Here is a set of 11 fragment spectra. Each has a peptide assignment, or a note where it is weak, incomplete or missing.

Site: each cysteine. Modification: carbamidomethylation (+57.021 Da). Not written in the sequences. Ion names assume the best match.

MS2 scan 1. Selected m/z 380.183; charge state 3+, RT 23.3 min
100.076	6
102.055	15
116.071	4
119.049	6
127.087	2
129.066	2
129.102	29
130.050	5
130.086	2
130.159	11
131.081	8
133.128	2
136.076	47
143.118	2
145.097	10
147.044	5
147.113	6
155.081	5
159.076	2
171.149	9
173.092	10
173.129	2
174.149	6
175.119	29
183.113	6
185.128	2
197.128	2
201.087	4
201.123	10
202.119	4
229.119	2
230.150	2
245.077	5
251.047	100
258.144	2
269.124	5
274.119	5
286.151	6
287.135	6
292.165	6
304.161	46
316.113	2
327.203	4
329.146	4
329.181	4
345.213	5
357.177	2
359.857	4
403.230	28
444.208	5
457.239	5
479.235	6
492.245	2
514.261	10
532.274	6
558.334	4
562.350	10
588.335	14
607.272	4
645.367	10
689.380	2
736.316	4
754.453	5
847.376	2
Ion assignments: 136.076 = imm(Y); 304.161 = y2; 175.119 = y1; 403.230 = y3; 102.055 = imm(E); 514.261 = y4-H2O; 286.151 = y2-H2O; 479.235 = y8-H2O++; 292.165 = b2; 532.274 = y4; 287.135 = y2-NH3; 444.208 = int. KAED; 736.316 = b6; 202.119 = y3++; 329.181 = int. KAE; 607.272 = b5; 492.245 = b4; 316.113 = int. AED; 847.376 = y7
Assignment: YKAEDEVQ(+0.98)R
Assignment confidence: confident, 99%
Theoretical neutral mass: 1137.5302 Da
Matched intensity: 40%
Cleavages seen: 6 of 8

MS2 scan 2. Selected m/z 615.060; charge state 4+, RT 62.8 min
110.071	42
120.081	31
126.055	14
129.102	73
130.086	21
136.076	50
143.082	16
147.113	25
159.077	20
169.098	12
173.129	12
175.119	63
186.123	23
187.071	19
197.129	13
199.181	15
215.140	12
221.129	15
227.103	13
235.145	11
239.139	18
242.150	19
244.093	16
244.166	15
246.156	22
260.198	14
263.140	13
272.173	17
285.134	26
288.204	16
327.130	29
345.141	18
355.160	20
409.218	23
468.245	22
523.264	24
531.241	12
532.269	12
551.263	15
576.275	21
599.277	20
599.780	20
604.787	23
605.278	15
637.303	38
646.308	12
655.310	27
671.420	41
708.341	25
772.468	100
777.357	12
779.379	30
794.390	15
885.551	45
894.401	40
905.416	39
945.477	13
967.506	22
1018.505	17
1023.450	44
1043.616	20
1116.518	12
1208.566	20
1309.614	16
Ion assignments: 175.119 = y1; 136.076 = imm(Y); 1023.450 = y9; 110.071 = imm(H); 894.401 = y8; 905.416 = b7-NH3; 637.303 = y5; 120.081 = imm(F); 779.379 = y7; 655.310 = y12++; 285.134 = int. FH; 708.341 = y6; 523.264 = y4; 186.123 = int. GK; 409.218 = y3; 604.787 = y11++; 246.156 = y2; 468.245 = int. PEQL; 576.275 = y10++; 355.160 = int. PEQ; 159.077 = int. TG; 1208.566 = y11; 242.150 = int. QL; 187.071 = int. DA; 1018.505 = b8-NH3; 1309.614 = y12; 143.082 = a1; 551.263 = b4-NH3; 794.390 = b6; 197.129 = int. IT-H2O; 227.103 = int. PE; 945.477 = y17++; 646.308 = y12-H2O++; 215.140 = int. IT; 777.357 = b6-NH3
Assignment: (+42.01)-QLFHPEQLITGKEDAANNYAR
Assignment confidence: confident, 99%
Theoretical neutral mass: 2456.2084 Da
Matched intensity: 56%
Cleavages seen: 14 of 20

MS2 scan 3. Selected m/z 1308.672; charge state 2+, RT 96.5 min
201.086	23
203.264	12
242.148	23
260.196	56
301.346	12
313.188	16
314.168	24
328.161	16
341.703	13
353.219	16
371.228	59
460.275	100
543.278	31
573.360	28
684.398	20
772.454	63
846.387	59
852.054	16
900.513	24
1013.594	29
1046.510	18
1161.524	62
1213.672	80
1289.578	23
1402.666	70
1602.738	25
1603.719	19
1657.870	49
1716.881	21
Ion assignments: 460.275 = y4; 1213.672 = y11; 1402.666 = b13; 772.454 = y7; 1161.524 = b11; 846.387 = b8; 371.228 = b3; 260.196 = y2; 543.278 = b5; 1013.594 = y9; 573.360 = y5; 1602.738 = b15; 900.513 = y8; 314.168 = int. IAE; 1289.578 = b12; 201.086 = int. AE; 242.148 = int. QI; 684.398 = y6-NH3; 313.188 = int. QIA; 353.219 = b3-H2O; 328.161 = int. QAQ
Assignment: KLEGDSTDLSDQIAELQAQIAELK selected as M+1
Assignment confidence: fairly confident, 90%
Theoretical neutral mass: 2614.3338 Da
Matched intensity: 84%
Cleavages seen: 12 of 23
From protein: Myosin-9 (MYH9, P35579)
Residues: 1052-1075

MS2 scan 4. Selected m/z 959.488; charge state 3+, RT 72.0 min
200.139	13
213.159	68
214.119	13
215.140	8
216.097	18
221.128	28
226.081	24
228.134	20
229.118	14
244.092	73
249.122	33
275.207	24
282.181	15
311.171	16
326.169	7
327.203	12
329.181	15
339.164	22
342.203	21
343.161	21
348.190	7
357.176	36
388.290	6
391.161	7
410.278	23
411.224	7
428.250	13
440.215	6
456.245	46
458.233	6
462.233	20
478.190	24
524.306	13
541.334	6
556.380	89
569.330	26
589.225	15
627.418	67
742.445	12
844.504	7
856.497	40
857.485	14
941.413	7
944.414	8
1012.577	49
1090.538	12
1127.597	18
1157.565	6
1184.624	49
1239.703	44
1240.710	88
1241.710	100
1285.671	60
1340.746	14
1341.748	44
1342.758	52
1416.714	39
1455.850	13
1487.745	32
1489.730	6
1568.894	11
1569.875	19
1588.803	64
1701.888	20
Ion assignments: 556.380 = y5; 244.092 = int. EN; 213.159 = b2; 627.418 = y6; 1588.803 = y16; 1285.671 = y13; 1012.577 = y10; 1184.624 = y12; 456.245 = b4; 1416.714 = y14; 357.176 = int. ENL; 1487.745 = y15; 569.330 = b5; 226.081 = int. EN-H2O; 275.207 = y2; 478.190 = int. SFNE; 410.278 = int. PALK; 339.164 = int. ENL-H2O; 342.203 = b3; 343.161 = int. VEN; 1701.888 = y17; 228.134 = int. NL; 216.097 = int. QS; 1127.597 = y11; 311.171 = int. LQS-H2O; 329.181 = int. LQS; 282.181 = int. PAL; 229.118 = int. VE; 428.250 = a4; 214.119 = int. VN; 200.139 = int. NL-CO; 742.445 = y7; 215.140 = int. IT; 391.161 = int. FNE; 541.334 = a5; 388.290 = y3
Assignment: IVENLQSFNEITAMTGDGVNDAPALKK selected as M+1
Assignment confidence: fairly confident, 90%
Theoretical neutral mass: 2874.4433 Da
Matched intensity: 63%
Cleavages seen: 17 of 26
From protein: Sarcoplasmic/endoplasmic reticulum calcium ATPase 3 (ATP2A3, Q93084)
Residues: 687-713
Further peaks fit a co-eluting peptide: TFVNITPAEVGVLVGKDR [z=2] - 249.122 = b2; 348.190 = b3; 462.233 = b4; 1239.703 = y12; 1340.746 = y13; 1341.748 = b13

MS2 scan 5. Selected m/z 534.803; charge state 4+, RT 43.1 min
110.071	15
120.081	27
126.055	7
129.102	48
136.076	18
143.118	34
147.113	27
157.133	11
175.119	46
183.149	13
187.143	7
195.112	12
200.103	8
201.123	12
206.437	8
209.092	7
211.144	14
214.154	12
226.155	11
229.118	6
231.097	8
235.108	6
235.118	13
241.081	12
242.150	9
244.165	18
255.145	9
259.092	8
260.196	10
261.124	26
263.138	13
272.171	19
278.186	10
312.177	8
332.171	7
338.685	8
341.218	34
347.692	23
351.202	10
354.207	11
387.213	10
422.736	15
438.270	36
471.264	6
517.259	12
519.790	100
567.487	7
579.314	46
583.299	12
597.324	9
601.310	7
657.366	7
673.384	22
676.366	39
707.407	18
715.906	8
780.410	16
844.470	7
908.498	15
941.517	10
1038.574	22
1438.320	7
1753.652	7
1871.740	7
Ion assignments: 519.790 = y10++; 129.102 = y1-H2O; 579.314 = b5-H2O; 676.366 = b6-H2O; 438.270 = y4; 341.218 = y3; 147.113 = y1; 347.692 = b6++; 1038.574 = y10; 673.384 = y13++; 244.165 = y2; 707.407 = y7; 110.071 = imm(H); 422.736 = y8++; 211.144 = int. PL; 183.149 = int. PL-CO; 235.118 = int. PH; 241.081 = b2-H2O; 195.112 = int. PP; 354.207 = y7++; 226.155 = y2-H2O; 941.517 = y9; 387.213 = b7-H2O++; 597.324 = b5; 259.092 = b2; 231.097 = a2; 338.685 = b6-H2O++; 601.310 = int. PPHPAT; 332.171 = int. PPH; 844.470 = y8; 471.264 = y9++
Assignment: EEIKPPPPPLPPHPATPPPK
Assignment confidence: confident, 99%
Theoretical neutral mass: 2135.1779 Da
Matched intensity: 60%
Cleavages seen: 12 of 19
From protein: Glyceraldehyde-3-phosphate dehydrogenase, testis-specific (GAPDHS, O14556)
Residues: 49-68

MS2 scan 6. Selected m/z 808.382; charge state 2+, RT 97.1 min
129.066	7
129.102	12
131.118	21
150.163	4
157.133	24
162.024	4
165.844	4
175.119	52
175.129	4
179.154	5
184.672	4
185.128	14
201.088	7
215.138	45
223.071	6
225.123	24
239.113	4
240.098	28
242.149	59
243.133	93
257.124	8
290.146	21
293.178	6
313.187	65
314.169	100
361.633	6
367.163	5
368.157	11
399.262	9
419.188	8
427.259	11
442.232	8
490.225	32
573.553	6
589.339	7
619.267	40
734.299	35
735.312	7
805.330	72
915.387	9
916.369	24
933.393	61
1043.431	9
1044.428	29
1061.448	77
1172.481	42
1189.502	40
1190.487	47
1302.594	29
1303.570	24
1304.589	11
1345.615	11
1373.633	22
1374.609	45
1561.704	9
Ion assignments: 314.169 = int. ALQ(+0.98); 243.133 = int. LQ(+0.98); 1061.448 = y9; 805.330 = y7; 313.187 = b3; 933.393 = y8; 242.149 = b2; 175.119 = y1; 1190.487 = y10; 1374.609 = y12; 215.138 = int. LQ(+0.98)-CO; 1172.481 = y10-H2O; 619.267 = y5; 734.299 = y6; 490.225 = y4; 1044.428 = y9-NH3; 916.369 = y8-NH3; 225.123 = b2-NH3; 1303.570 = y11; 157.133 = int. AL-CO; 290.146 = y2; 185.128 = int. AL; 915.387 = y8-H2O; 1043.431 = y9-H2O; 257.124 = int. QQ; 419.188 = y3; 442.232 = int. QALQ(+0.98); 201.088 = int. EA
Assignment: IQALQ(+0.98)QQADEAEDR
Assignment confidence: leaning, 65%
Also possible: IQ(+0.98)ALQQQADEAEDR [doubtful, 35%]
These differ only in where the modification sits.
From protein: Tropomyosin alpha-4 chain (TPM4, P67936)
Residues: 14-27

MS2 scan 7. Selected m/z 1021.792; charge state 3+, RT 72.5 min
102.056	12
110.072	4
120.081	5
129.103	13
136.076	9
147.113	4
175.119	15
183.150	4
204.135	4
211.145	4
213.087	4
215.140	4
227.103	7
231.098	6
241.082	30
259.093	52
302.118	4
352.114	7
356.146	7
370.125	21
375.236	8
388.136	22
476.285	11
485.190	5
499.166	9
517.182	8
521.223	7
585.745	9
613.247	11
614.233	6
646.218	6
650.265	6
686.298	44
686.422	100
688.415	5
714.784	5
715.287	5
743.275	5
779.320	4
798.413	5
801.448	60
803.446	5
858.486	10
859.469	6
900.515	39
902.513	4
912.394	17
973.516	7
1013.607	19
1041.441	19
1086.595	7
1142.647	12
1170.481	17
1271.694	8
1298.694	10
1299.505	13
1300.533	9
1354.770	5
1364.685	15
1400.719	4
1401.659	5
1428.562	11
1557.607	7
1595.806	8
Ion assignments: 686.422 = y6; 801.448 = y7; 900.515 = y8; 388.136 = int. EEE; 370.125 = int. EEE-H2O; 1013.607 = y9; 175.119 = y1; 102.056 = imm(E); 1142.647 = y10; 476.285 = y4; 517.182 = int. EEEE; 375.236 = y3; 1271.694 = y11; 356.146 = int. PEE; 614.233 = int. PEEEE; 743.275 = int. PEEEEE; 485.190 = int. PEEE; 1400.719 = y12
Assignment: (+42.01)-M(+15.99)LTESGDPEEEEEEEEELVDPLTTVR
Assignment confidence: fairly confident, 90%
Theoretical neutral mass: 3062.3285 Da
Matched intensity: 45%
Cleavages seen: 10 of 25

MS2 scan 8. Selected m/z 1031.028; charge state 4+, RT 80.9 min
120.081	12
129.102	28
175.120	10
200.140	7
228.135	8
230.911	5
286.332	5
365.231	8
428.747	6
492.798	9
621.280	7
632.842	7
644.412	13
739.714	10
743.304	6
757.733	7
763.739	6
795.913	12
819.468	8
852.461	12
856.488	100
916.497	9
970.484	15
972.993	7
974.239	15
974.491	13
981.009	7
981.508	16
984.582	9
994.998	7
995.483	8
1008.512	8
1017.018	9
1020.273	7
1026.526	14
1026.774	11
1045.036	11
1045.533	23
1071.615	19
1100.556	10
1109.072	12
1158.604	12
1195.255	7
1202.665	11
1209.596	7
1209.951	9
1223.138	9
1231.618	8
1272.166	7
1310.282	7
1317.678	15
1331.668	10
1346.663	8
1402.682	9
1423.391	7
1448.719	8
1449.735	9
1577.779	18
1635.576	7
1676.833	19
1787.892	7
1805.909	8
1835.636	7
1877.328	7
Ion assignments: 856.488 = y8; 1045.533 = b17++ M+1; 1071.615 = y10; 1676.833 = y15; 1577.779 = y14; 981.508 = b16++ M+1; 1317.678 = y12; 1026.526 = precursor-NH3++++; 644.412 = y6; 852.461 = b14++; 1109.072 = b18++; 795.913 = b13++; 1158.604 = b19++; 1026.774 = precursor-NH3++++ M+1; 1202.665 = y11; 1045.036 = b17++; 1100.556 = b18-NH3++; 739.714 = b18+++; 175.120 = y1; 492.798 = y9++; 916.497 = b15++; 984.582 = y9; 1449.735 = y13 M+1; 1448.719 = y13; 228.135 = int. QV; 365.231 = b3; 1272.166 = b21++; 1209.596 = y31+++; 981.009 = b16++; 1787.892 = y16-NH3; 200.140 = int. QV-CO; 428.747 = y8++
Assignment: KVHEEEIRELQAQLQEQQVQVEMDMSKPDLTAALR selected as M+1
Assignment confidence: fairly confident, 90%
Theoretical neutral mass: 4119.0729 Da
Matched intensity: 61%
Cleavages seen: 19 of 34
From protein: Desmin (DES, P17661)
Residues: 241-275

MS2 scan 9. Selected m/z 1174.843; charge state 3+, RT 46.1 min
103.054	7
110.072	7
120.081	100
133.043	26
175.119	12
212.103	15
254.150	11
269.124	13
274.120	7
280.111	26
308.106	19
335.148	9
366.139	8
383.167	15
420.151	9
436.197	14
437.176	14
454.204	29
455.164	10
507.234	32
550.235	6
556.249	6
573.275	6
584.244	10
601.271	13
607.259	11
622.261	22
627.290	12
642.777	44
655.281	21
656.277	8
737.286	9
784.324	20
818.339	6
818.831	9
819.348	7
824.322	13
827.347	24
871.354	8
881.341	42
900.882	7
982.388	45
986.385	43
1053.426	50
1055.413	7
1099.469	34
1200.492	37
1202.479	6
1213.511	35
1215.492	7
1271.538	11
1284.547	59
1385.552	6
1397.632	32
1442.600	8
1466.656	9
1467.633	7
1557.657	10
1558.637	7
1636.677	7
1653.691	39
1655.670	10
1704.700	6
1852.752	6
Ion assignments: 120.081 = imm(F); 1284.547 = b12-NH3; 1053.426 = y10; 982.388 = y9; 642.777 = b12-NH3++; 986.385 = b9-NH3; 881.341 = y8; 1653.691 = y16; 1200.492 = y11; 1213.511 = b11-NH3; 1099.469 = b10-NH3; 1397.632 = b13-NH3; 507.234 = y4; 454.204 = int. PNGNA; 133.043 = imm(C(cam)); 280.111 = int. CF-CO; 827.347 = y16++; 622.261 = y5; 655.281 = b6-NH3; 784.324 = b7-NH3; 308.106 = int. CF; 383.167 = int. PNGN; 212.103 = b2-H2O; 436.197 = y3; 601.271 = int. PNGNAF; 824.322 = y7; 269.124 = int. PNG; 175.119 = y1; 607.259 = b11-NH3++; 1271.538 = y12; 1557.657 = b14-NH3; 818.831 = y16-NH3++; 737.286 = y6; 335.148 = y2; 1442.600 = y14; 871.354 = b8-NH3; 900.882 = y17++; 1636.677 = y16-NH3; 110.072 = imm(H); 274.120 = int. IC; 550.235 = b10-NH3++; 818.339 = y16-H2O++
Assignment: QTFTGHESDINAICFFPNGNAFATGSDDATCR selected as M+1
Assignment confidence: fairly confident, 90%
Theoretical neutral mass: 3520.5048 Da
Matched intensity: 85%
Cleavages seen: 15 of 31
From protein: Guanine nucleotide-binding protein G(I)/G(S)/G(T) subunit beta-1 (GNB1, P62873)
Residues: 220-251

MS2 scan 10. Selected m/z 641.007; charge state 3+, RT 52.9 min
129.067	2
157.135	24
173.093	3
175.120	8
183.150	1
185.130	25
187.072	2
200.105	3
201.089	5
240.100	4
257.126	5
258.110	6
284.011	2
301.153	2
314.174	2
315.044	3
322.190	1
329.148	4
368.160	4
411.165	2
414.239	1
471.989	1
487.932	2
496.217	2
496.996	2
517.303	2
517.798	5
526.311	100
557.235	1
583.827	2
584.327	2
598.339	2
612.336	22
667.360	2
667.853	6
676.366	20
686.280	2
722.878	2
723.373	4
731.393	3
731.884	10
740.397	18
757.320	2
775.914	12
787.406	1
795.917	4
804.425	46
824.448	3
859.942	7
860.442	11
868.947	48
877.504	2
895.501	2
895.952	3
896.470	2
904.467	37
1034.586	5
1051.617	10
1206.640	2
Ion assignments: 526.311 = y8++; 868.947 = y15++; 804.425 = y14++; 904.467 = y16++; 185.130 = b2; 157.135 = a2; 612.336 = y10++; 676.366 = y11++; 740.397 = y12++; 775.914 = y13++; 860.442 = y15-NH3++; 731.884 = y12-NH3++; 1051.617 = y8; 175.120 = y1; 859.942 = y15-H2O++; 258.110 = int. AEG; 667.853 = y11-NH3++; 257.126 = int. QQ; 517.798 = y8-NH3++; 1034.586 = y8-NH3; 201.089 = int. AE; 795.917 = y14-NH3++; 329.148 = int. AEGA; 240.100 = int. AEG-H2O; 731.393 = y12-H2O++; 173.093 = int. AE-CO; 200.105 = int. AQ; 895.952 = y16-NH3++; 824.448 = y6-NH3; 314.174 = b3; 598.339 = y4; 667.360 = y11-H2O++; 584.327 = y9++ M+1; 1206.640 = y10-NH3; 583.827 = y9++; 517.303 = y8-H2O++; 129.067 = int. GA; 187.072 = int. EG; 322.190 = y2
Assignment: IAEGAQQGDPLSRYIFR
Assignment confidence: confident, 99%
Theoretical neutral mass: 1919.9854 Da
Matched intensity: 92%
Cleavages seen: 12 of 16
From protein: N-acetyl-D-glucosamine kinase (NAGK, Q9UJ70)
Residues: 220-236

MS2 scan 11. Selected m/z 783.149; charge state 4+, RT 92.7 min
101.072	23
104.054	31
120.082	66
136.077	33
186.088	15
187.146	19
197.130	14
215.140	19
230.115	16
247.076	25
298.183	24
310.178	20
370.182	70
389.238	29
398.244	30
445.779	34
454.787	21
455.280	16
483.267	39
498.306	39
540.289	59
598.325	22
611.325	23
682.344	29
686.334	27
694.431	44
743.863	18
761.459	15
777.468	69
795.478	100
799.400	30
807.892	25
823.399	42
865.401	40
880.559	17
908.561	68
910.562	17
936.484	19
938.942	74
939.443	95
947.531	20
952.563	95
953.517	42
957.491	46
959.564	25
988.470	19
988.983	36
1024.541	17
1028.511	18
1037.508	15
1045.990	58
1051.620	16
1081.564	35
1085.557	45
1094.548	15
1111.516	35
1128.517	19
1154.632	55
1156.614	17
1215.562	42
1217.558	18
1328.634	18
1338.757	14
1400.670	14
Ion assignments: 795.478 = b7; 939.443 = y16++ M+1; 938.942 = y16++; 777.468 = b7-H2O; 908.561 = b8; 120.082 = imm(F); 1045.990 = y18++; 1154.632 = b10; 694.431 = b6; 1215.562 = y10; 865.401 = y15++; 498.306 = b4; 1111.516 = y19++; 445.779 = b8-H2O++; 136.077 = imm(Y); 104.054 = imm(M); 398.244 = b7++; 389.238 = b7-H2O++; 247.076 = int. MD; 807.892 = y14++; 298.183 = b5++; 101.072 = imm(Q); 454.787 = b8++; 310.178 = y2; 988.470 = y17++; 215.140 = int. TI; 187.146 = int. TI-CO; 743.863 = y13++; 197.130 = int. PV
Assignment: IRDIPVTIMDVFDQSALSTEAKEEMYK
Assignment confidence: confident, 99%
Theoretical neutral mass: 3128.5410 Da
Matched intensity: 54%
Cleavages seen: 13 of 26
From protein: Maspardin (SPG21, Q9NZD8)
Residues: 214-240

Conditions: Sample species: Homo sapiens. Cleaved with trypsin. Tandem mass spectra were obtained by HCD.